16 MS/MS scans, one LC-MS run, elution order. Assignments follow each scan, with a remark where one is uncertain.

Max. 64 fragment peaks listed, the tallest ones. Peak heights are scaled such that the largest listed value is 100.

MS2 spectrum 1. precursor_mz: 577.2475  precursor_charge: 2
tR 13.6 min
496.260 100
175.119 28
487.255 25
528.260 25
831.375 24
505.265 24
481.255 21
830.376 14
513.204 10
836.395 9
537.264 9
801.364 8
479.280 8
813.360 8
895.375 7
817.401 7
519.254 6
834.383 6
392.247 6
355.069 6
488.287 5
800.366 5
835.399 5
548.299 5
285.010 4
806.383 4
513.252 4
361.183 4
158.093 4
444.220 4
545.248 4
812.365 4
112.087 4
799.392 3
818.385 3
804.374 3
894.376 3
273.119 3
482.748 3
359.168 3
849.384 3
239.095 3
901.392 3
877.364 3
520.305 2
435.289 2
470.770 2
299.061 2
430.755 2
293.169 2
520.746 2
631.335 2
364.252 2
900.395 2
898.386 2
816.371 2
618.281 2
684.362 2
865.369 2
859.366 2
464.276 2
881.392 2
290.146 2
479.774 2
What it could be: {"(+304.21)-SSS(+79.97)M(+15.99)ADR": "highly likely"}
Interpreted peaks: y1 (175.12), prec-H3PO4++ (528.26), b2 (479.28), b1 (392.25), b3-H3PO4 (548.30), y3 (361.18), y1-NH3 (158.09), y4-CH4SO (444.22), prec-CH4SO++ (545.25), immonium R-NH3 (112.09), y2-NH3 (273.12), a1 (364.25), a3 (618.28), b6-H3PO4 (881.39), y2 (290.15)

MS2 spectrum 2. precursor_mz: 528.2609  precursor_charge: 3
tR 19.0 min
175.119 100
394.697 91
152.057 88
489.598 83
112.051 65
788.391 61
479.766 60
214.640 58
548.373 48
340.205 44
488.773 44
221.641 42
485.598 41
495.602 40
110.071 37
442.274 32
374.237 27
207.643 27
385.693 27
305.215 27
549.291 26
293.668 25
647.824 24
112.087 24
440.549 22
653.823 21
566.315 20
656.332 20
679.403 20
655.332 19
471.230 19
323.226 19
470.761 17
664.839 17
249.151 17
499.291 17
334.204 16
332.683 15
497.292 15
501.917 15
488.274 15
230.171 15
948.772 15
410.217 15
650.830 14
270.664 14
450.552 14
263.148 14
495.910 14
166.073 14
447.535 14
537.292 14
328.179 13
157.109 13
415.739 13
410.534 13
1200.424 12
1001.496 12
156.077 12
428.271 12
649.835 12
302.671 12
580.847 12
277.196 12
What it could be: {"(+304.21)-HGSSDISS(+79.97)PRR": "highly likely"}
Interpreted peaks: y1 (175.12), b5++ (394.70), b5 (788.39), y3++ (214.64), b1++ (221.64), prec-H3PO4+++ (495.60), immonium H (110.07), b1 (442.27), b5-H2O++ (385.69), cleaved tag (305.22), b3++ (293.67), immonium R-NH3 (112.09), y4-H3PO4++ (249.15), b2 (499.29), y4-H3PO4 (497.29), b4-H2O++ (328.18), y1-H2O (157.11), y3 (428.27)

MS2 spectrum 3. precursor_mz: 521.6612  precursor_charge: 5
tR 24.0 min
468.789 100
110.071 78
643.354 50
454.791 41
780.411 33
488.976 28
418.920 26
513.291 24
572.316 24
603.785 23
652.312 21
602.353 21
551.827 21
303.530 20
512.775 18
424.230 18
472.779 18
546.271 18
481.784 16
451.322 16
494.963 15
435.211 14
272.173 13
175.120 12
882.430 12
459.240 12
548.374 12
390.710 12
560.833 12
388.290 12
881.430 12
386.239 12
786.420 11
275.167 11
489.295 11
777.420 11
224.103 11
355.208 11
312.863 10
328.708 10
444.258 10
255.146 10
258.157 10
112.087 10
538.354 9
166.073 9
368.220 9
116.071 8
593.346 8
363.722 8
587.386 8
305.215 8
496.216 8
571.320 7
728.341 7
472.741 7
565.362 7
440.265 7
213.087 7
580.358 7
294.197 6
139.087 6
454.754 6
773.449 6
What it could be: {"(+304.21)-QHRPLPST(+79.97)PDSSHHAQATPR": "more likely than not", "(+304.21)-QHRPLPS(+79.97)TPDSSHHAQATPR": "less likely"}
Interpreted peaks for the first candidate: b5++ (468.79), immonium H (110.07), y6 (643.35), y7 (780.41), y5 (572.32), y11++ (603.79), y12++ (652.31), b8-H3PO4++ (602.35), b7-H2O++ (551.83), y10++ (546.27), y12+++ (435.21), y2 (272.17), y1 (175.12), y8++ (459.24), y7++ (390.71), b7++ (560.83), b4+++ (275.17), y3-H2O (355.21), b5+++ (312.86), y4 (444.26), y2-NH3 (255.15), immonium R-NH3 (112.09), b3++ (363.72), cleaved tag (305.22), PD internal (213.09)

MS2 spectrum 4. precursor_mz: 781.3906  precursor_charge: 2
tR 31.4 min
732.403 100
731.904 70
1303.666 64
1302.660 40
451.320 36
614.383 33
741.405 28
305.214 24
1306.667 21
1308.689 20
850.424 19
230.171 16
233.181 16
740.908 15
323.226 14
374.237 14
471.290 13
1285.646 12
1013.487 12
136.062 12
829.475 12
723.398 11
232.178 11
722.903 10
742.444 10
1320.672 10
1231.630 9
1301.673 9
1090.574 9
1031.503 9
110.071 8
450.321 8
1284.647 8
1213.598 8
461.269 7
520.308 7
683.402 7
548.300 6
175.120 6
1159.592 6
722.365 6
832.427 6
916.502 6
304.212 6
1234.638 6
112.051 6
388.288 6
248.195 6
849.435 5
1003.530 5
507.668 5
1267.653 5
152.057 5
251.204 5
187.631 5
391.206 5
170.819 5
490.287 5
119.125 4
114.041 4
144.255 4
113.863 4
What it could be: {"(+304.21)-S(+79.97)SSSSQYK(+304.21)": "almost certain"}
Interpreted peaks: prec-H3PO4++ (732.40), y1 (451.32), y2 (614.38), cleaved tag (305.21), b6-H3PO4 (850.42), b7-H3PO4 (1013.49), y4 (829.48), y3 (742.44), y7 (1090.57), b2-H3PO4 (461.27), b3-H3PO4 (548.30), b5-H3PO4 (722.37), y5 (916.50), y6 (1003.53)

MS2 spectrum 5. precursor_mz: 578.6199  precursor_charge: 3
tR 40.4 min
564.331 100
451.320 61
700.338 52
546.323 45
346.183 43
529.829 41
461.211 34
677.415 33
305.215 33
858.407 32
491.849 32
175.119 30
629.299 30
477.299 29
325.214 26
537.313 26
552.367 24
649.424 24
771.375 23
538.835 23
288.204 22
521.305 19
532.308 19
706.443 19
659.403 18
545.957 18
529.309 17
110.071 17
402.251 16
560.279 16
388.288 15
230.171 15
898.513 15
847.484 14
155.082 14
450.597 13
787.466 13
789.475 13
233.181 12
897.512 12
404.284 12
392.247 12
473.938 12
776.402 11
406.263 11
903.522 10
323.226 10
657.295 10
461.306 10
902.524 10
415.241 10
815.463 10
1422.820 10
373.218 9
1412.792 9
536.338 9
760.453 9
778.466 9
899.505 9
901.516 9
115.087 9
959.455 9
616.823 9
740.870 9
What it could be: {"(+304.21)-TASLTSAAS(+79.97)VDGNR": "almost certain"}
Interpreted peaks: b3 (564.33), y7-H3PO4 (700.34), b3-H2O (546.32), y3 (346.18), y4 (461.21), b4 (677.42), cleaved tag (305.22), y9-H3PO4 (858.41), y1 (175.12), y6-H3PO4 (629.30), b2 (477.30), a4 (649.42), y8-H3PO4 (771.38), b4-H2O (659.40), prec-H3PO4+++ (545.96), y5 (560.28), b6-H2O (847.48), b1 (406.26), a3 (536.34), b5-H2O (760.45), b5 (778.47), y10-H3PO4 (959.46)

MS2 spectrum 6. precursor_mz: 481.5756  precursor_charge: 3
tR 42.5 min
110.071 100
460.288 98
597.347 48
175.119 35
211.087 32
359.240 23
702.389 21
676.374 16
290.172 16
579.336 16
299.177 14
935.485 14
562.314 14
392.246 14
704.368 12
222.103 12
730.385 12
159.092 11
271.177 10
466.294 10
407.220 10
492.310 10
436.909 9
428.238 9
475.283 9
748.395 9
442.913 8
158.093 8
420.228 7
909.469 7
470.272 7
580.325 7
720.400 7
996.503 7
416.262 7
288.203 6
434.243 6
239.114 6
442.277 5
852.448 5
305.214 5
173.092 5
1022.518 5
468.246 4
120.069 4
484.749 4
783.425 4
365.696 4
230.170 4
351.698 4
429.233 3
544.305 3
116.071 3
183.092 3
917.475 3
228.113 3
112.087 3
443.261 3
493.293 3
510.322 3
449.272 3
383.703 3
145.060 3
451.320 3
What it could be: {"(+304.21)-STS(+79.97)WHTALR": "almost certain"}
Interpreted peaks: immonium H (110.07), y4 (460.29), y5 (597.35), y1 (175.12), y3 (359.24), y5-H2O++ (290.17), y5-H2O (579.34), y5++ (299.18), b3-H3PO4 (562.31), b1 (392.25), immonium W (159.09), y2-NH3 (271.18), b2-H2O (475.28), b4-H3PO4 (748.40), y1-NH3 (158.09), y5-NH3 (580.33), y2 (288.20), HT internal (239.11), y4-H2O (442.28), y7-H3PO4 (852.45), cleaved tag (305.21), TA internal (173.09), y6 (783.43), immonium R-NH3 (112.09), y4-NH3 (443.26), b2 (493.29), y6-NH3++ (383.70)

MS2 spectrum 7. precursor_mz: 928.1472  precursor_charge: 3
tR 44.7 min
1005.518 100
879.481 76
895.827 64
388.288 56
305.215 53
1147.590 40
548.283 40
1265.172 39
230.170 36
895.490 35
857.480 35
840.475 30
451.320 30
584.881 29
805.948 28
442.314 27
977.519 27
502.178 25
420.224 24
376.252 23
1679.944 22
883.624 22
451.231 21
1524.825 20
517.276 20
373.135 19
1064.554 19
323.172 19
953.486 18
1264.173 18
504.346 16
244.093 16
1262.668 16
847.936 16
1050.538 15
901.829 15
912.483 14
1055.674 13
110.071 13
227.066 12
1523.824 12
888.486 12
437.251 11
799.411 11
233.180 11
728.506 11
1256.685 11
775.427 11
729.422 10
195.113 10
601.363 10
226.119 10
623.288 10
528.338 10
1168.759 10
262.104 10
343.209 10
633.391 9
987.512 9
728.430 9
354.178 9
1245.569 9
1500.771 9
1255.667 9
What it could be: {"(+42.01)-SDQEAK(+304.21)PS(+79.97)TEDLGDK(+304.21)K(+304.21)": "about even", "(+42.01)-SDQEAK(+304.21)PST(+79.97)EDLGDK(+304.21)K(+304.21)": "less likely"}
Interpreted peaks for the first candidate: b6 (1005.52), prec-H3PO4+++ 13C (895.83), cleaved tag (305.22), prec-H3PO4+++ (895.49), y10-H3PO4++ (840.48), y1 (451.32), y5++ (584.88), y2++ (442.31), a6 (977.52), b4 (502.18), y10-H3PO4 (1679.94), y2 (883.62), b3 (373.14), y4 (1055.67), b2-H2O (227.07), y4++ (528.34), y5 (1168.76), y6-H2O++ (633.39), b6-H2O (987.51)

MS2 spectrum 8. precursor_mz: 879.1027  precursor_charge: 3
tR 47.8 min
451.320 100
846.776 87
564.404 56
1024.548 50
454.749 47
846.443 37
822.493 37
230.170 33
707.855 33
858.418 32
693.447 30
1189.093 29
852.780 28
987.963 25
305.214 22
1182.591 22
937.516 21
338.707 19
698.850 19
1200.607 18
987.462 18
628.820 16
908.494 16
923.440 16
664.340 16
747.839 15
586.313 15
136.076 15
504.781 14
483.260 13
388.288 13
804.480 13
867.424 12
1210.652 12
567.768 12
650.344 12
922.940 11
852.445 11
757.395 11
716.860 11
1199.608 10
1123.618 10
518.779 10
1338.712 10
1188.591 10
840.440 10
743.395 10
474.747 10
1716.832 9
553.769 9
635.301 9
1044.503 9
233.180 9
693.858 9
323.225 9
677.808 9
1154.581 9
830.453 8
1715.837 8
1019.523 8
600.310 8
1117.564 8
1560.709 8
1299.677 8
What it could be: {"(+304.21)-SQRYS(+79.97)GAYGASVSDEELK(+304.21)": "highly likely"}
Interpreted peaks: y1 (451.32), prec-H3PO4+++ 13C (846.78), y2 (564.40), y6 (1024.55), b5-H3PO4++ (454.75), prec-H3PO4+++ (846.44), y4 (822.49), b11-H3PO4++ (707.86), b14-H3PO4++ (858.42), y3 (693.45), b16-H3PO4++ 13C (987.96), cleaved tag (305.21), y5 (937.52), b3++ (338.71), b16-H3PO4++ (987.46), b9-H3PO4++ (628.82), b5-H3PO4 (908.49), b15-H3PO4++ 13C (923.44), b10-H3PO4++ (664.34), b11-H2O++ (747.84), immonium Y (136.08), b6-H3PO4++ (483.26), y4-H2O (804.48), y8 (1210.65), b7++ (567.77), b15-H3PO4++ (922.94), b12-H3PO4++ (757.40), b8-H3PO4 (1199.61), y7 (1123.62), b7-H3PO4++ (518.78), y10 (1338.71), b14-H3PO4 13C (1716.83), b9++ (677.81), b14-H3PO4 (1715.84), b8-H3PO4++ (600.31)

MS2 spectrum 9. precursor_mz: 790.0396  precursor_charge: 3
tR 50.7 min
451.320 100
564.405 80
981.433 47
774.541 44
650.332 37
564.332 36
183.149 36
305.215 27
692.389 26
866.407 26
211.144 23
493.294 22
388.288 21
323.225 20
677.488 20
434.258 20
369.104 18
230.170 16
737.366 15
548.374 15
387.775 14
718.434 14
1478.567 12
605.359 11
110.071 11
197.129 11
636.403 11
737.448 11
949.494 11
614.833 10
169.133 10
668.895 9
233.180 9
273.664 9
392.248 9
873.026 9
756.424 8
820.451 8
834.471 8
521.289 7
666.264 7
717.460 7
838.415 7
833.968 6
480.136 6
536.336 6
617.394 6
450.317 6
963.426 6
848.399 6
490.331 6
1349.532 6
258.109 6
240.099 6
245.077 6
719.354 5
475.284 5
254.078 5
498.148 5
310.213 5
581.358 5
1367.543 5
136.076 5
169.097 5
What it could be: {"(+304.21)-ESESEDSS(+79.97)DDEPLIK(+304.21)": "more likely than not", "(+304.21)-ESESEDS(+79.97)SDDEPLIK(+304.21)": "less likely"}
Interpreted peaks for the first candidate: y1 (451.32), y2 (564.41), b6 (981.43), y4 (774.54), b3 (650.33), PL-CO internal (183.15), cleaved tag (305.22), b5 (866.41), PL internal (211.14), a2 (493.29), y3 (677.49), b1 (434.26), b4 (737.37), y4++ (387.78), b2 (521.29), a5 (838.42), b6-H2O (963.43), b5-H2O (848.40), ED internal (245.08), b4-H2O (719.35), b10-H3PO4 (1367.54)

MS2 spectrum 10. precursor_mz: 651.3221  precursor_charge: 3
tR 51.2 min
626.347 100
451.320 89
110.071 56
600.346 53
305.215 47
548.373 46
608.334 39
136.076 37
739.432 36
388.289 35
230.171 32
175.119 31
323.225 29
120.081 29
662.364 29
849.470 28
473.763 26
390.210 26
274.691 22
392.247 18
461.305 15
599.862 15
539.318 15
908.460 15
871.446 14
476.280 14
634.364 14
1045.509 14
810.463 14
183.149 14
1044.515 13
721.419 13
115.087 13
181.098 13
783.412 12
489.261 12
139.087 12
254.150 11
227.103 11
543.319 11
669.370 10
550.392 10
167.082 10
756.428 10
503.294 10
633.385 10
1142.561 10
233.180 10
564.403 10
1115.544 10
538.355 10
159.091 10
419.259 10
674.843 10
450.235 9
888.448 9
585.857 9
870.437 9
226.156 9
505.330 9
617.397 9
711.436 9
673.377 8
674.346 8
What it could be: {"(+304.21)-SFSLASSSNS(+79.97)PISQR": "highly likely"}
Interpreted peaks: b3 (626.35), y5 (600.35), cleaved tag (305.22), b3-H2O (608.33), b4 (739.43), y1 (175.12), immonium F (120.08), y3 (390.21), b1 (392.25), b2 (539.32), b5 (810.46), y10-H3PO4 (1044.52), b4-H2O (721.42), y7-H3PO4 (783.41), y6-H3PO4 (669.37), y4 (503.29), y11-H3PO4 (1115.54), y8-H3PO4 (870.44), a4 (711.44)

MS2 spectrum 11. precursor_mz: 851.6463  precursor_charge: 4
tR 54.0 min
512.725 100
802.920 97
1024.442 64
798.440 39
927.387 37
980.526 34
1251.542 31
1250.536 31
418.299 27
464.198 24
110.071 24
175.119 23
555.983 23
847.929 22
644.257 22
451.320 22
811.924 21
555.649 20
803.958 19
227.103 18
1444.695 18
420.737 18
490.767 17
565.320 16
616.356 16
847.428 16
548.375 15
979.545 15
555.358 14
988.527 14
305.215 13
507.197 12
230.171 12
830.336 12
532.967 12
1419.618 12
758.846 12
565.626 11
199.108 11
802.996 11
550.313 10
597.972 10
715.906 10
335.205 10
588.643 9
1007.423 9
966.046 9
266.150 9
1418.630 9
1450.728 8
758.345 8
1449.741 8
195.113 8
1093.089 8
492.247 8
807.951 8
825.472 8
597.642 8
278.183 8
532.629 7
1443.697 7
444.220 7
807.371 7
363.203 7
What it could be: {"(+304.21)-LHNGNAS(+79.97)PPRVPS(+79.97)PPPAPEPPWHC(+57.02)GDR": "almost certain"}
Interpreted peaks: y8++ (512.73), y8 (1024.44), y7 (927.39), b7-H3PO4 (980.53), y10 13C (1251.54), y10 (1250.54), b1 (418.30), y7++ (464.20), immonium H (110.07), y1 (175.12), b13-H3PO4++ 13C (847.93), y5 (644.26), PE internal (227.10), b5++ (420.74), b7-H3PO4++ (490.77), b13-H3PO4++ (847.43), b2 (555.36), cleaved tag (305.22), y4 (507.20), y6 (830.34), y13++ 13C (758.85), PE-CO internal (199.11), b3++ (335.21), y8-NH3 (1007.42), PPA internal (266.15), y12 (1418.63), y13++ (758.35), PP internal (195.11), PPAPE internal (492.25), b2++ (278.18), PPPA internal (363.20)

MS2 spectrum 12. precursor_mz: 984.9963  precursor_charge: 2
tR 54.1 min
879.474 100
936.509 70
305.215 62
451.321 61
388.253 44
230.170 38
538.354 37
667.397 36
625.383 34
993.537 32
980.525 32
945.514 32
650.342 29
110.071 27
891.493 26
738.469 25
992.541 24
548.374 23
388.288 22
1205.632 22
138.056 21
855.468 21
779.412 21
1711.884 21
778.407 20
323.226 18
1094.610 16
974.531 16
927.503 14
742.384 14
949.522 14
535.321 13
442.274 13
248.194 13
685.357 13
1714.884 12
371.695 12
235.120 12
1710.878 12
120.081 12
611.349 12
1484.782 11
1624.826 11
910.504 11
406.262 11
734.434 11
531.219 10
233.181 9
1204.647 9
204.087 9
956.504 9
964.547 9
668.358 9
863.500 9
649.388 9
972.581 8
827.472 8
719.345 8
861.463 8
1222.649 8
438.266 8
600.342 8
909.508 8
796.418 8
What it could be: {"(+304.21)-T(+79.97)FDQLTPDESK(+304.21)": "highly likely", "(+304.21)-TFDQLT(+79.97)PDESK(+304.21)": "less likely"}
Interpreted peaks for the first candidate: y5 (879.47), cleaved tag (305.22), y1 (451.32), y2 (538.35), y3 (667.40), y6 (980.53), b3-H3PO4 (650.34), b5-H3PO4 (891.49), b6-H3PO4 (992.54), b4-H3PO4 (778.41), y10++ (742.38), b2-H3PO4 (535.32), immonium F (120.08), y8-NH3 (1204.65), y3-H2O (649.39), y5-H2O (861.46)

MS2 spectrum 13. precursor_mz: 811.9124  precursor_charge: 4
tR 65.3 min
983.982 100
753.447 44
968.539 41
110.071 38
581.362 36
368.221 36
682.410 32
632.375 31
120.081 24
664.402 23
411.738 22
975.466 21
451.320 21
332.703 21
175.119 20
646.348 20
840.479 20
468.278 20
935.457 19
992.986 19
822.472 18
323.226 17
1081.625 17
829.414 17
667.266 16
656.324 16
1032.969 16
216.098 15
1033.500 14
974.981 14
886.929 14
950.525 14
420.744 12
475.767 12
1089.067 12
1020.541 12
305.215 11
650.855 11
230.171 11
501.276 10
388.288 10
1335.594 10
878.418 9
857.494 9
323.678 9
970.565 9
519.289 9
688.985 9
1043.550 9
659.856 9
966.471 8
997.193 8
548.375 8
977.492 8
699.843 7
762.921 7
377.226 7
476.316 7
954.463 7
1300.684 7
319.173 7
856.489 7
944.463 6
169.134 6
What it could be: {"(+304.21)-YLTASQLVPPDNQDTRS(+79.97)NLDITVGSR": "highly likely", "(+304.21)-YLTASQLVPPDNQDT(+79.97)RSNLDITVGSR": "less likely"}
Interpreted peaks for the first candidate: y18-H3PO4++ (983.98), b4 (753.45), b6 (968.54), b2 (581.36), b3 (682.41), y6 (632.38), b3-H2O (664.40), y1 (175.12), b5 (840.48), b1 (468.28), y17-H3PO4++ (935.46), b5-H2O (822.47), b7 (1081.63), y15-H3PO4++ (829.41), PPDNQD internal (667.27), y18++ (1032.97), SQ internal (216.10), y16-H3PO4++ (886.93), b6-H2O (950.53), cleaved tag (305.22), y12-H3PO4++ (650.86), y5-H2O (501.28), y5 (519.29), y18+++ (688.99), y10-H3PO4 (1043.55), y12++ (699.84), y3 (319.17)

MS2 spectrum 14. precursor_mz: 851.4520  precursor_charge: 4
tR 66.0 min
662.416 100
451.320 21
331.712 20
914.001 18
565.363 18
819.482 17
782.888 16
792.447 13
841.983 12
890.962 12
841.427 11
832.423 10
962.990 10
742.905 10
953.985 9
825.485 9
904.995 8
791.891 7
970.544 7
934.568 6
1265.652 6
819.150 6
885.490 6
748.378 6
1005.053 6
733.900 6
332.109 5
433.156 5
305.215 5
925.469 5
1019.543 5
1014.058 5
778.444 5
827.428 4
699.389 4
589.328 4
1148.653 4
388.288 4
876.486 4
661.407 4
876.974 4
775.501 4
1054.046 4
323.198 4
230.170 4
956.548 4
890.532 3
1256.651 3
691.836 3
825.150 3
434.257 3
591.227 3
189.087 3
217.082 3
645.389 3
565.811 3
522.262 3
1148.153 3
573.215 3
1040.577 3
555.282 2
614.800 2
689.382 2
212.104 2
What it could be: {"(+304.21)-EVSS(+79.97)RPSTPGLSVVSGISATSEDIPNK(+304.21)": "less likely", "(+304.21)-EVSSRPST(+79.97)PGLSVVSGISATSEDIPNK(+304.21)": "less likely", "(+304.21)-EVS(+79.97)SRPSTPGLSVVSGISATSEDIPNK(+304.21)": "less likely", "(+304.21)-EVSSRPS(+79.97)TPGLSVVSGISATSEDIPNK(+304.21)": "less likely"}
Interpreted peaks for the first candidate: y3 (662.42), y1 (451.32), y3++ (331.71), b16-H3PO4++ (914.00), y2 (565.36), b12-H2O++ (782.89), b13-H3PO4++ (792.45), b14++ (890.96), b13++ (841.43), b13-H2O++ (832.42), b16++ (962.99), b12-H3PO4++ (742.91), b16-H2O++ (953.99), b12++ (791.89), b17-H3PO4++ (970.54), b23-H3PO4++ (1265.65), b15-H3PO4++ (885.49), b11++ (748.38), SED internal (332.11), TSED internal (433.16), cleaved tag (305.22), b15-H2O++ (925.47), b18-H3PO4++ (1014.06), b11-H3PO4++ (699.39), y4 (775.50), b18-H2O++ (1054.05), y3-NH3++ (323.20), y5 (890.53), b10++ (691.84), b1 (434.26), ST internal (189.09), SE internal (217.08), y3-NH3 (645.39), b8-H3PO4++ (565.81), b8++ (614.80), b4-H3PO4 (689.38), PN internal (212.10)

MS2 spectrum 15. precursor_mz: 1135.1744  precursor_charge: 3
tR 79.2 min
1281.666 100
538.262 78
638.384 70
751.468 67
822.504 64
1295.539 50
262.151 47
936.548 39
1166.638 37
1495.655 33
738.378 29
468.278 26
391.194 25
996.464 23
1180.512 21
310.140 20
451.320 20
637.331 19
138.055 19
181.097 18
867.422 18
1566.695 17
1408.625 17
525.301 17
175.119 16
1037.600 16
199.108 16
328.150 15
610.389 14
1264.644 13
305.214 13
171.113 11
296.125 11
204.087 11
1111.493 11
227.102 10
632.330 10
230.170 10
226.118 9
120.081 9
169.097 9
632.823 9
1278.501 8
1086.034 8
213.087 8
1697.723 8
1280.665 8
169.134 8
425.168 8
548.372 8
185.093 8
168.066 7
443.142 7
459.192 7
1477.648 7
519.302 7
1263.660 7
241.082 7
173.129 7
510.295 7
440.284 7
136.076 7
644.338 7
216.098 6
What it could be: {"(+304.21)-YGLLANTEDPTEMASLDS(+79.97)DEETVFESR": "almost certain"}
Interpreted peaks: b9 (1281.67), y4 (538.26), b3 (638.38), b4 (751.47), b5 (822.50), y11-H3PO4 (1295.54), y2 (262.15), b6 (936.55), b8 (1166.64), y13-H3PO4 (1495.66), y6 (738.38), b1 (468.28), y3 (391.19), y8 (996.46), y10-H3PO4 (1180.51), PTE-H2O internal (310.14), y5 (637.33), PT-H2O internal (181.10), y7 (867.42), y14-H3PO4 (1566.70), y12-H3PO4 (1408.63), b2 (525.30), y1 (175.12), b7 (1037.60), PT internal (199.11), PTE internal (328.15), a3 (610.39), b9-NH3 (1264.64), cleaved tag (305.21), GL internal (171.11), y9 (1111.49), immonium F (120.08), y10 (1278.50), DP internal (213.09), y15-H3PO4 (1697.72), DP-CO internal (185.09), PTEM internal (459.19), b9-H2O (1263.66), a1 (440.28), immonium Y (136.08), NT internal (216.10)

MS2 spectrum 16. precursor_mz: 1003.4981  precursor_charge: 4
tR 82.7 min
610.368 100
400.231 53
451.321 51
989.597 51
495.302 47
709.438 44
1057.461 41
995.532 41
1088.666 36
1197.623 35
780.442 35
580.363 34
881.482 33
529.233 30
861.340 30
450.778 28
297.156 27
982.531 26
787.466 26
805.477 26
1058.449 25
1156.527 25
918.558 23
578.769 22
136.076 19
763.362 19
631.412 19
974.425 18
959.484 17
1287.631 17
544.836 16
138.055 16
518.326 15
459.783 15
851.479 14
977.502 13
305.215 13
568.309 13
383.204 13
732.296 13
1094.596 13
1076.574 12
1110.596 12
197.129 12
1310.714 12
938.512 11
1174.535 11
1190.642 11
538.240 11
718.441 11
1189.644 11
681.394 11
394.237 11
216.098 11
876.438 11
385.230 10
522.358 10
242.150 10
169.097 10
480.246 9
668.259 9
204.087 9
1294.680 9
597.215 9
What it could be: {"(+304.21)-S(+79.97)MEELTVIQC(+57.02)TSQELPAQTGLLSQTGDVPLPAGR": "highly likely"}
Interpreted peaks: y6 (610.37), y4 (400.23), y7 (709.44), b6-H2O (1057.46), y12 (1197.62), y9 (881.48), b4 (861.34), PAQ internal (297.16), y10 (982.53), b7-H2O (1156.53), b4-H3PO4 (763.36), b5 (974.43), b8 (1287.63), b6-H3PO4 (977.50), cleaved tag (305.22), PAQTGL internal (568.31), y4-NH3 (383.20), b3 (732.30), b7-H3PO4 (1076.57), y11 (1110.60), y13 (1310.71), b7 (1174.54), b8-H3PO4 13C (1190.64), b8-H3PO4 (1189.64), b5-H3PO4 (876.44)

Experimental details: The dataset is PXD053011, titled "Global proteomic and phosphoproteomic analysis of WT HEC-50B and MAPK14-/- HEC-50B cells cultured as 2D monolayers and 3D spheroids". The sample under study is from Homo sapiens. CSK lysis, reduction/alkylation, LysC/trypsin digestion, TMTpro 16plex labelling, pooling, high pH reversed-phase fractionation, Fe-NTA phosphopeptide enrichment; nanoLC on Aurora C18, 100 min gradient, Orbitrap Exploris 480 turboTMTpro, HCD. The sample: strain: HEC-50B; material: cells; time: 12 days culture; extract: phosphopeptides (Fe-NTA enrichment); mixed conditions: wild type and MAPK14 knockout, 2D monolayer and 3D spheroid; fraction: 3. enzyme=trypsin. Instrument: Orbitrap Exploris 480; fragmentation: HCD.